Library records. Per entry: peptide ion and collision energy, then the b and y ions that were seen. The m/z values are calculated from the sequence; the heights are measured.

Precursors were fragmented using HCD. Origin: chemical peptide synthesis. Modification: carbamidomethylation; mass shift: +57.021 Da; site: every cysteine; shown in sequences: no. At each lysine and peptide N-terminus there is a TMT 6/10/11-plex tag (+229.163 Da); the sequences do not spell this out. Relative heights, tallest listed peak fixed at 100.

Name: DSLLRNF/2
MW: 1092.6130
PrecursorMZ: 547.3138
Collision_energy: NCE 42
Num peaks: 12
166.086 7 y1
280.129 6 y2
345.197 30 b1
407.753 30 b5^2+
432.229 46 b2
436.230 8 y3
464.774 10 b6^2+
545.313 100 b3
549.314 4 y4
658.397 41 b4
662.398 4 y5
749.430 45 y6

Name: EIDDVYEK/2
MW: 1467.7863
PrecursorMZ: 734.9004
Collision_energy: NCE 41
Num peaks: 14
359.213 72 b1
376.276 45 y1
472.297 10 b2
505.318 16 y2
587.324 32 b3
668.382 19 y3
702.351 100 b4
767.450 14 y4
801.419 19 b5
882.477 9 y5
964.482 8 b6
997.504 5 y6
1093.525 4 b7
1110.588 4 y7

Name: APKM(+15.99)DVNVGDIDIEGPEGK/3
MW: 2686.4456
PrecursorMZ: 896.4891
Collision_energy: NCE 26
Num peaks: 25
301.207 26 b1
330.200 7 y4^2+
358.711 7 y5^2+
376.276 7 y1
433.297 22 y2
509.294 57 b5^2+
558.828 10 b6^2+
562.340 4 y3
615.849 19 b7^2+
659.393 48 y4
665.384 38 b8^2+
693.894 12 b9^2+
716.414 100 y5
751.408 81 b10^2+
807.950 45 b11^2+
845.457 60 y6
865.463 100 b12^2+
922.005 60 b13^2+
958.541 32 y7
986.527 78 b14^2+
1015.037 36 b15^2+
1073.568 24 y8
1186.652 22 y9
1194.130 9 y18^2+
1358.700 11 y11

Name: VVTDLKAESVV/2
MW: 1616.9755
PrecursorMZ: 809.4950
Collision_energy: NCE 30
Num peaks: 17
329.239 43 b1
428.307 25 b2
529.355 9 b3
557.865 24 b6^2+
593.384 20 b7^2+
644.382 47 b4
645.379 8 y10^2+
657.905 75 b8^2+
701.421 71 b9^2+
750.956 100 b10^2+
757.466 6 b5
861.524 7 y6
974.608 32 y7
1089.635 5 y8
1114.724 1 b6
1190.683 14 y9
1289.751 22 y10

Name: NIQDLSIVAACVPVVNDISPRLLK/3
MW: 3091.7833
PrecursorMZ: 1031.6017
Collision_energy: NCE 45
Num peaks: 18
344.213 57 b1
376.276 38 y1
457.297 29 b2
489.360 13 y2
528.361 13 y7^2+
585.356 27 b3
602.444 8 y3
700.383 100 b4
790.490 9 y12^2+
813.467 31 b5
855.598 9 y5
900.499 80 b6
942.630 6 y6
1013.583 29 b7
1055.714 32 y7
1112.651 16 b8
1284.784 7 y9
1579.973 17 y12

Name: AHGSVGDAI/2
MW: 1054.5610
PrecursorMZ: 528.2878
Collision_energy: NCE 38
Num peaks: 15
132.102 11 y1
203.139 11 y2
291.664 52 b4^2+
301.207 9 b1
341.198 11 b5^2+
369.708 19 b6^2+
427.222 100 b7^2+
438.266 16 b2
462.740 9 b8^2+
495.288 11 b3
582.320 30 b4
681.388 7 b5
738.410 5 b6
853.437 18 b7
924.474 4 b8

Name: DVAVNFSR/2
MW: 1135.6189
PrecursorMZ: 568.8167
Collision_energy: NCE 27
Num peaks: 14
175.119 100 y1
262.151 11 y2
345.197 87 b1
409.219 6 y3
444.266 31 b2
515.303 54 b3
523.262 12 y4
614.371 53 b4
622.331 10 y5
693.368 24 y6
728.414 57 b5
792.436 39 y7
875.482 24 b6
962.514 23 b7

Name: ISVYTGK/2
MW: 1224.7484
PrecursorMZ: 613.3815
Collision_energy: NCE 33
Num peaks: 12
343.254 80 b1
376.276 23 y1
430.286 48 b2
433.297 32 y2
529.355 42 b3
534.345 44 y3
692.418 28 b4
697.408 67 y4
793.466 14 b5
796.477 26 y5
850.487 8 b6
883.509 100 y6

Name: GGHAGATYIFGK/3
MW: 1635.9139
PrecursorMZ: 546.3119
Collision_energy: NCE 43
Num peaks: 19
241.140 62 b3^2+
276.658 30 b4^2+
287.192 2 b1
305.169 100 b5^2+
340.688 38 b6^2+
344.213 13 b2
376.276 14 y1
391.211 12 b7^2+
433.297 53 y2
472.743 2 b8^2+
481.272 38 b3
552.309 11 b4
580.366 59 y3
609.331 12 b5
680.368 7 b6
693.450 14 y4
781.415 4 b7
856.513 4 y5
944.479 1 b8

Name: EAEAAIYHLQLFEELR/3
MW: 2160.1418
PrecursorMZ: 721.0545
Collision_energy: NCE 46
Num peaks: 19
175.119 26 y1
288.203 26 y2
359.213 15 b1
417.246 7 y3
430.250 12 b2
546.288 3 y4
557.790 4 b8^2+
559.292 48 b3
614.332 1 b9^2+
630.330 71 b4
678.361 1 b10^2+
693.357 6 y5
701.367 100 b5
806.441 7 y6
814.451 34 b6
934.499 8 y7
977.514 10 b7
1047.583 8 y8
1184.642 2 y9

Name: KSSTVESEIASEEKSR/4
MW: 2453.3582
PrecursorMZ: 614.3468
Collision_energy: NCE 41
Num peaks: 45
175.119 24 y1
262.151 6 y2
294.218 12 b1^2+
310.208 18 y3^2+
337.734 8 b2^2+
374.729 19 y4^2+
381.250 18 b3^2+
431.774 42 b4^2+
439.251 3 y5^2+
481.308 29 b5^2+
482.767 8 y6^2+
518.285 12 y7^2+
545.829 62 b6^2+
574.827 25 y8^2+
587.428 5 b1
589.345 49 b7^2+
619.409 4 y3
639.349 9 y9^2+
653.866 100 b8^2+
682.865 19 y10^2+
710.408 20 b9^2+
731.745 1 b14^3+
745.927 9 b10^2+
747.386 16 y11^2+
748.451 6 y4
760.756 16 b15^3+
789.443 3 b11^2+
796.920 6 y12^2+
847.444 4 y13^2+
853.964 1 b12^2+
862.540 3 b4
877.494 5 y5
890.960 3 y14^2+
918.486 1 b13^2+
934.476 8 y15^2+
961.608 2 b5
964.526 14 y6
1035.563 20 y7
1090.651 3 b6
1148.647 6 y8
1177.683 2 b7
1277.690 2 y9
1306.725 4 b8
1364.722 4 y10
1493.765 3 y11

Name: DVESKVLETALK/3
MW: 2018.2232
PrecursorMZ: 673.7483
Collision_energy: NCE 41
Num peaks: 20
345.197 28 b1
376.276 100 y1
444.266 9 b2
489.360 49 y2
509.303 25 b5^2+
558.837 22 b6^2+
560.397 11 y3
573.308 17 b3
615.379 14 b7^2+
661.445 20 y4
679.900 14 b8^2+
723.968 9 y9^2+
730.424 18 b9^2+
765.943 17 b10^2+
788.490 8 y10^2+
790.487 19 y5
838.024 8 y11^2+
903.571 18 y6
1002.640 51 y7
1017.598 8 b5

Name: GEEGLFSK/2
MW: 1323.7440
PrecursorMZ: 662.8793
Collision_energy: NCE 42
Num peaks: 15
287.192 36 b1
376.276 60 y1
416.234 70 b2
455.266 2 y6^2+
463.308 83 y2
545.277 63 b3
602.298 100 b4
610.376 56 y3
715.382 80 b5
723.460 14 y4
780.482 33 y5
862.451 41 b6
909.524 13 y6
949.483 15 b7
1038.567 4 y7

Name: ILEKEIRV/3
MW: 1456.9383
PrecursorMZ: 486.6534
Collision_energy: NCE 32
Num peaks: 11
118.086 1 y1
343.254 5 b1
387.271 36 y3
437.290 6 y5^2+
456.338 3 b2
471.823 12 b4^2+
501.811 2 y6^2+
536.344 100 b5^2+
558.353 9 y7^2+
585.381 4 b3
592.886 12 b6^2+